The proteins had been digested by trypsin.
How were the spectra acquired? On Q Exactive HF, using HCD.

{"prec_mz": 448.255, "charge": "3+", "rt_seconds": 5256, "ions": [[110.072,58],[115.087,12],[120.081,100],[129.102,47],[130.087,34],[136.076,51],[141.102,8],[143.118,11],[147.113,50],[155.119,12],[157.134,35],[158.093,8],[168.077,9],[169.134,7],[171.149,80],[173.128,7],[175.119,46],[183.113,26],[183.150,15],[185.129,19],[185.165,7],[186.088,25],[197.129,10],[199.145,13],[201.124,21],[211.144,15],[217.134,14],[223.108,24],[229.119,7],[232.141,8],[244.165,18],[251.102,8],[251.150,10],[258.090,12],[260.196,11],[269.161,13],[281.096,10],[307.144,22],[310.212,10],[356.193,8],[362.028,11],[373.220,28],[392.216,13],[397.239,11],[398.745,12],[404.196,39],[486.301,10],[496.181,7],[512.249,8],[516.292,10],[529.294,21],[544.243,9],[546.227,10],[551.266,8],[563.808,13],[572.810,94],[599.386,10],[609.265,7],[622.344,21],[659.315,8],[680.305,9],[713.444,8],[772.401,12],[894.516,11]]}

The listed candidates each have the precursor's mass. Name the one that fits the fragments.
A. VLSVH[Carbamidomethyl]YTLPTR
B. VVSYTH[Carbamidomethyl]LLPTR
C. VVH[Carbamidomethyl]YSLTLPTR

VVSYTH[Carbamidomethyl]LLPTR, candidate B.

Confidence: 90%
Annotated peaks:
572.810	y9^2+
171.149	a2
110.072	H immonium
136.076	Y immonium
175.119	y1
373.220	y3
529.294	y8^2+
622.344	y10^2+
199.145	b2
563.808	y9-H2O^2+
397.239	y6^2+
894.516	y7
486.301	y4
599.386	y5
546.227	SYTH[Carbamidomethyl] internal
158.093	y1-NH3
356.193	y3-NH3